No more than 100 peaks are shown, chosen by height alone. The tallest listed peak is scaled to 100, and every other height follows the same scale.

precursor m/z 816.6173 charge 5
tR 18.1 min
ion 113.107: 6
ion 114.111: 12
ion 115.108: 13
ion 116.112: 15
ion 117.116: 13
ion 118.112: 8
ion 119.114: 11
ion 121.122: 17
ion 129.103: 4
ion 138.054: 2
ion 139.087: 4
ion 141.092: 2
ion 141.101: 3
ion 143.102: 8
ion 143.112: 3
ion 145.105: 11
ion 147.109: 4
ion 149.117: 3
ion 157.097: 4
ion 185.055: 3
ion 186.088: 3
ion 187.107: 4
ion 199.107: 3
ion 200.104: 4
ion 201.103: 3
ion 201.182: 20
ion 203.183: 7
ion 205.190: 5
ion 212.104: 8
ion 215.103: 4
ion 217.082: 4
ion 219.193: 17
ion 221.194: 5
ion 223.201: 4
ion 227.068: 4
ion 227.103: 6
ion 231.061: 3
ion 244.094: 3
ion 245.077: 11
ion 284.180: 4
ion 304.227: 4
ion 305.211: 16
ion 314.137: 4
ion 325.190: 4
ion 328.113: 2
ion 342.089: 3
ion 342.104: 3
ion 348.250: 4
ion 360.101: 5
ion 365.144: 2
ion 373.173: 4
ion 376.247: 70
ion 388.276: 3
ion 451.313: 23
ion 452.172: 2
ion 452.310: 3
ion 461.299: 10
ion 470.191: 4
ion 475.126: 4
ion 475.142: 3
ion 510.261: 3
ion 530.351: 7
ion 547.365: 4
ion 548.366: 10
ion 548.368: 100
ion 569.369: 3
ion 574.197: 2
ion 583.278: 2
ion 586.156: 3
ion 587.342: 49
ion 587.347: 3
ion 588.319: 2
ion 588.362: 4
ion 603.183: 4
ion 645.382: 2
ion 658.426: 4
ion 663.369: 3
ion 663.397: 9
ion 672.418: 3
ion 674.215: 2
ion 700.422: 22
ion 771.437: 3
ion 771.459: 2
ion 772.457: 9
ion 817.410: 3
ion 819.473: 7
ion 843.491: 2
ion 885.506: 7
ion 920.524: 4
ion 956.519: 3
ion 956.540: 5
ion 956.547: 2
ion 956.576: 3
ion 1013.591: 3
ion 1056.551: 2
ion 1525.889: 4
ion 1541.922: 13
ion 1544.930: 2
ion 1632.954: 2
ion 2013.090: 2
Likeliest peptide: [iTRAQ8plex]-APNLANAGPK[iTRAQ8plex]PESSSIAQDDEDVDETGVDPK[iTRAQ8plex]
Posterior probability: 90%
Formula: C152[13C]21H280N45[15N]3O64
Mass error: -6.0 ppm
Matched intensity: 51%
Bonds covered: 11 of 30
Protein: NAC-A/B domain-containing protein (Ahy_B10g106287, A0A444XAE3)
Organism: Arachis hypogaea
Precursor neutral mass: 4078.050 Da
Stretches of unproven order: P2-N3, G8-E25, G27-V28
Peaks accounted for: 113.107 (reporter), 114.111 (reporter), 115.108 (reporter), 116.112 (reporter), 117.116 (reporter), 118.112 (reporter), 119.114 (reporter), 121.122 (reporter), 305.211 (intact tag), 342.089 (int. DDE-H2O), 348.250 (a1), 360.101 (int. DDE), 376.247 (b1), 451.313 (y1), 475.126 (int. DDED), 510.261 (int. PNLAN), 548.368 (y2), 587.347 (b3), 645.382 (y3-H2O), 663.397 (y3), 700.422 (b4), 771.459 (b5), 819.473 (y5), 885.506 (b6), 920.524 (y6), 956.547 (b7), 1525.889 (b10-NH3), 2013.090 (b15-NH3)

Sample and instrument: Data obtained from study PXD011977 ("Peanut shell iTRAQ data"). Sample: Arachis hypogaea. Digestion enzyme: trypsin. Instrument of acquisition: TripleTOF 5600.